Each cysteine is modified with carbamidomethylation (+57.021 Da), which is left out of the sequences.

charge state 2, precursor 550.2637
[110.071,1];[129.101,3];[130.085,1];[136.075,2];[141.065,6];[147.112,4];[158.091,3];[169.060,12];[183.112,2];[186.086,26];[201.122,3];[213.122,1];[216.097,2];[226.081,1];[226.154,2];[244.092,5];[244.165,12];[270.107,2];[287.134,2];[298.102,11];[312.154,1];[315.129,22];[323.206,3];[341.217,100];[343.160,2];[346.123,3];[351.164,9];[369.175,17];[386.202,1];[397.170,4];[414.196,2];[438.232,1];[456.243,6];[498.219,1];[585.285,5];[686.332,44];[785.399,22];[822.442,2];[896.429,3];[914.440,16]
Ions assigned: 147.112 = y1 +K; 244.165 = y2 +P; 341.217 = y3 +P; 456.243 = y4 +D; 585.285 = y5 +E; 686.332 = y6 +T; 785.399 = y7 +V; 914.440 = y8 +E; 186.086 = b2 +AN; 315.129 = b3 +E; 414.196 = b4 +V; 129.101 = y1-18; 130.085 = y1-17; 226.154 = y2-18; 323.206 = y3-18; 438.232 = y4-18; 896.429 = y8-18; 169.060 = b2-17; 298.102 = b3-17; 397.170 = b4-17; 498.219 = b5-17; 158.091 = a2; 287.134 = a3; 386.202 = a4; 183.112 = int. VT-18; 201.122 = int. VT; 216.097 = int. NE-28; 226.081 = int. NE-18; 244.092 = int. NE; 343.160 = int. NEV; 346.123 = int. TED
Sequence: ANEVTEDPPK (very high)
Monoisotopic mass: 1098.5193 Da; Cleavages seen: 8 of 9; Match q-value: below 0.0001; Protein match: TonB family protein (Fjoh_0490, A5FMP1); Location: 113-122; Precursor neutral mass: 1098.513 Da

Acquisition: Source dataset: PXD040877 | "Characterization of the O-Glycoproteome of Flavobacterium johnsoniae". The analysed material came from Flavobacterium johnsoniae UW101. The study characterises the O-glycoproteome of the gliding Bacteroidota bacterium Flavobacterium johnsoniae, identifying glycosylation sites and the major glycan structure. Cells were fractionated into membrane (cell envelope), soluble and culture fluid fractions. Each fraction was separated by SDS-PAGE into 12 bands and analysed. Peptides were generated by digestion with trypsin. Measurements were performed with Orbitrap Fusion Lumos as the instrument.